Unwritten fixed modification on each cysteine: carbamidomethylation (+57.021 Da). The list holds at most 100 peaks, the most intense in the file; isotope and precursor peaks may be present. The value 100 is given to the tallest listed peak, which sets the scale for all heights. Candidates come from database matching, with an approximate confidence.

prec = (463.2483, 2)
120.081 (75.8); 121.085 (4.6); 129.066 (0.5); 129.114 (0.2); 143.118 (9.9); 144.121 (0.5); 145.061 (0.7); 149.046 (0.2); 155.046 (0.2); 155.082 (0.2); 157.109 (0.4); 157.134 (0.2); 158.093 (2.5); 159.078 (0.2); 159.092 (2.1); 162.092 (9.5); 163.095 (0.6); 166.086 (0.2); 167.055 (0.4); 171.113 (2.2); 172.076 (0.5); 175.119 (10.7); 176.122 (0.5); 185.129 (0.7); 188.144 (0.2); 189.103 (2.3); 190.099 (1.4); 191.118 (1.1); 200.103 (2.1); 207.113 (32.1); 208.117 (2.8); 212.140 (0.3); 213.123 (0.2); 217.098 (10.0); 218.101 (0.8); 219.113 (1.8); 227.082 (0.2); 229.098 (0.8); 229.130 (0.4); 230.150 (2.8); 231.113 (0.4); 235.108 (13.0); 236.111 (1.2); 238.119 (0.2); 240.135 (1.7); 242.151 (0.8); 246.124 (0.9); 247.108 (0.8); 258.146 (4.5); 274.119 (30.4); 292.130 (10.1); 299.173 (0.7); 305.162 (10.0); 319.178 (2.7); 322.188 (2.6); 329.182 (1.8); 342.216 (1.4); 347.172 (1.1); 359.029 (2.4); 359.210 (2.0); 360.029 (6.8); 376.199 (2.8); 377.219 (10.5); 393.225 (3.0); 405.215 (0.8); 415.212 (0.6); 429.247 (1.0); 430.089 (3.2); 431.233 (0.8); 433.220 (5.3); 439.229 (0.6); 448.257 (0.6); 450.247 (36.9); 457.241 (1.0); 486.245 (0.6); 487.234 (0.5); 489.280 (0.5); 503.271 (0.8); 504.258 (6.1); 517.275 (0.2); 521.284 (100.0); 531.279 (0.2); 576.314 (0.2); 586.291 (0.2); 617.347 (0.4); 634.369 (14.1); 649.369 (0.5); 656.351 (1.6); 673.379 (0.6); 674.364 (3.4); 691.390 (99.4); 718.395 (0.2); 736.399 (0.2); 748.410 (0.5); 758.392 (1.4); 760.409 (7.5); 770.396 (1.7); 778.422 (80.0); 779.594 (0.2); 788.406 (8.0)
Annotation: Imm-F (120.081), Imm-F+i (121.085), internal AG (129.066), Imm-R (129.114), internal GI-CO (143.118), internal GI-CO+i (144.121), internal SG (145.061), y1-H2O (157.109), internal IA-CO (157.134), y1-NH3 (158.093), internal GI (171.113), y1 (175.119), y1+i (176.122), internal IA (185.129), internal AF-CO (191.118), internal AGA (200.103), a2 (207.113), a2+i (208.117), b2-H2O (217.098), b2-H2O+i (218.101), internal AF (219.113), b2 (235.108), b2+i (236.111), internal SGI-H2O (240.135), internal GIA (242.151), internal SGI (258.146), b3-H2O (274.119), b3 (292.130), internal GIAG (299.173), y2-NH3 (305.162), y2 (322.188), internal SGIA (329.182), internal AGAF (347.172), y3-NH3 (376.199), a4 (377.219), y3 (393.225), b4 (405.215), y4-NH3 (433.220), y4 (450.247), y5-NH3 (504.258), y5 (521.284), y6-NH3 (617.347), y6 (634.369), y7-NH3 (674.364), y7 (691.390), y8-H2O (760.409), y8 (778.422)
Peptide: FSGIAGAFR
Reliability: high
Also possible: none found
PTMs: none
Molecular formula: C43H64N12O11
Precursor mass error: +0.3 ppm
Share of listed intensity explained: 90%
Bonds covered: 8 of 8
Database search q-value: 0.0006
Neutral mass: 924.482 Da

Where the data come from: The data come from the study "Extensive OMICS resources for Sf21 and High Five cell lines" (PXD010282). The study's record names Spodoptera frugiperda and Trichoplusia ni. Conditions of this sample: strain: High Five; material: cells; extract: tryptic peptides, high pH reversed-phase prefractionated; method: MaxQuant Andromeda peak list, HCD FTMS. Peptides were produced with trypsin as the protease. Note that fragments of known charge are reported as if singly charged.